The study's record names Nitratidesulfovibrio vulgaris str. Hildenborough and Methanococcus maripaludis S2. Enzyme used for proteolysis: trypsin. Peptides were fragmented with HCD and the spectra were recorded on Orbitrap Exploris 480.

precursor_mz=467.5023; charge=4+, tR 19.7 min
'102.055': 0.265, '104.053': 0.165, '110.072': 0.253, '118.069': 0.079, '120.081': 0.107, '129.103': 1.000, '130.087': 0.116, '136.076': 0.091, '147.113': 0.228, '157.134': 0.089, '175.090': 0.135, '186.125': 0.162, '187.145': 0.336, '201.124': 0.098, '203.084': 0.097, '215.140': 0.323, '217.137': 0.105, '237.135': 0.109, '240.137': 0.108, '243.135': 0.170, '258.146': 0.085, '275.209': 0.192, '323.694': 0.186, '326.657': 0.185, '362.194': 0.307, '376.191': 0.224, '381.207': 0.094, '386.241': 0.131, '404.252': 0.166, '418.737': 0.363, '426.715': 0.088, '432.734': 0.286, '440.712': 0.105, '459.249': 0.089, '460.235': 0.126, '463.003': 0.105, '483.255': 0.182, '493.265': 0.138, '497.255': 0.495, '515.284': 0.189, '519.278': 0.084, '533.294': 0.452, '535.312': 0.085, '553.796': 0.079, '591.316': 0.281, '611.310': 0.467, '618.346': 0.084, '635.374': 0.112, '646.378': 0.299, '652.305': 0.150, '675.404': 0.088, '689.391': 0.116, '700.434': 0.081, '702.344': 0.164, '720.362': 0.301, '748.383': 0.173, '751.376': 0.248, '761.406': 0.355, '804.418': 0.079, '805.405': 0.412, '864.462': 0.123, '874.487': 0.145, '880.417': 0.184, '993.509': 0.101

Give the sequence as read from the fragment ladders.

Since the precursor at m/z 467.5023 has charge 4+, its neutral mass is 1865.980 Da.

Take water plus a proton (19.018) as the start and read the y series from the C-terminus:
y1 147.113: +128.095 = K
y2 275.209: +128.096 = K
y3 404.252: +129.043 = E
y4 533.294: +129.042 = E
y5 646.378: +113.084 = L/I
y6 761.406: +115.028 = D
y7 874.487: +113.081 = L/I
MH+ exceeds the last y ion by 992.50, corresponding to a stretch that the mass alone does not identify

b series from the N-terminal end, starting value H+ (1.007):
b2 237.135: +236.128 = possibly H + V
b ion 652.305: +415.170 = a stretch that the mass alone does not identify
b ion 751.376: +99.071 = V
b ion 864.462: +113.086 = L/I
b ion 993.509: +129.047 = E

Together the steps give <gap 236.128><gap 415.170>VLELDLEEKK, with each open stretch written as its mass. Each L may be isoleucine.

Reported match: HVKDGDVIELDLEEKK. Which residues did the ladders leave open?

236.128 = HV (calculated 236.127)
415.170 = KDGD (calculated 415.170)
Total: 1865.973 Da calculated, 1865.980 Da from the precursor.

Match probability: 0.99
Assigned peaks: 102.06 imm(E), 110.07 imm(H), 129.10 y1-18, 130.09 y1-17, 147.11 y1, 215.14 internal IE-28, 237.14 b2, 243.14 internal IE, 258.15 y4-18^2, 275.21 y2, 323.69 y5^2, 326.66 b6^2, 376.19 b7^2, 381.21 y6^2, 386.24 y3-18, 404.25 y3, 432.73 b8^2, 463.00 precursor-18^4, 493.27 y8-18^2, 497.26 b9^2, 515.28 y4-18, 533.29 y4, 553.80 b10^2, 611.31 b11^2, 646.38 y5, 652.31 b6, 751.38 b7, 761.41 y6, 864.46 b8, 874.49 y7, 993.51 b9